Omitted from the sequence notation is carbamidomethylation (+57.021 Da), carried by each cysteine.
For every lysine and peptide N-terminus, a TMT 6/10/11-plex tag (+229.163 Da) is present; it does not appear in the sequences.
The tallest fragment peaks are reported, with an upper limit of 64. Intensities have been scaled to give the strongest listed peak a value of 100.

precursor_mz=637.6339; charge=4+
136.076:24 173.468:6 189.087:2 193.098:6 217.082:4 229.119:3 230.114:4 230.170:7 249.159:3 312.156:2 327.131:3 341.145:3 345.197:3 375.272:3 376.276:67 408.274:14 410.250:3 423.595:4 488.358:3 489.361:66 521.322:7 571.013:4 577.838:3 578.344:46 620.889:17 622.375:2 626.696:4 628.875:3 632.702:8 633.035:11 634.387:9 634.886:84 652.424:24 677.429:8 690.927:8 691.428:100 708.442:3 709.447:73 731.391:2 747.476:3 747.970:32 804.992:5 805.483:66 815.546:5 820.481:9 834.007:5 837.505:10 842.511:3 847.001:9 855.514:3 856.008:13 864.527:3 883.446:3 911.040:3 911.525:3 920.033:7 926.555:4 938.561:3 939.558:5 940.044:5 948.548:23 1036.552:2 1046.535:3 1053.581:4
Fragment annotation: y1 at 376.28, y2 at 489.36, y3 at 652.42, y4 at 709.45, y5 at 837.51, y6 at 938.56, y7 at 1053.58, b1 at 345.20, b3 at 815.55, b3++ at 408.27, b5++ at 521.32, b6++ at 578.34, b7++ at 634.89, b8++ at 691.43, b9++ at 747.97, b10++ at 805.48, b11++ at 856.01, b12++ at 920.03, b13++ at 948.55, y5-NH3 at 820.48, y7-NH3 at 1036.55, b11-H2O++ at 847.00, b12-H2O++ at 911.04, b12-NH3++ at 911.53, internal-DT-CO at 189.09, internal-DT at 217.08, internal-LD at 229.12, internal-TQ at 230.11, internal-PEN at 341.15, immonium Y at 136.08, tag ion at 230.17
ID: DLKPENLLLDTQGYIK
Conf.: 99%
Modifications: only the fixed ones | Formula: C108[13C]12H198N23[15N]3O33 | Monoisotopic mass: 2546.4928 Da | Mass error: +5.4 ppm | Intensity explained: 82% | Bond coverage: 13 of 15 | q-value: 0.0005 | Source protein: cGMP-dependent protein kinase (CPKG1, Q695H0) | Residues: 827-842 | Species: Chlamydomonas reinhardtii | Precursor neutral mass: 2546.506 Da

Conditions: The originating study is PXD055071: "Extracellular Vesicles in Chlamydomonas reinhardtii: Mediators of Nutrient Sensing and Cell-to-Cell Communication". This sample is of Chlamydomonas reinhardtii origin. Cells grown in TAP or nitrogen-free TAP under continuous light at 25 °C; extracellular vesicles isolated from culture medium and proteins analysed by LC-MS/MS on an Orbitrap Fusion. The sample: material: extracellular vesicles from culture medium. enzyme=trypsin. Instrument: Orbitrap Fusion; fragmentation: HCD.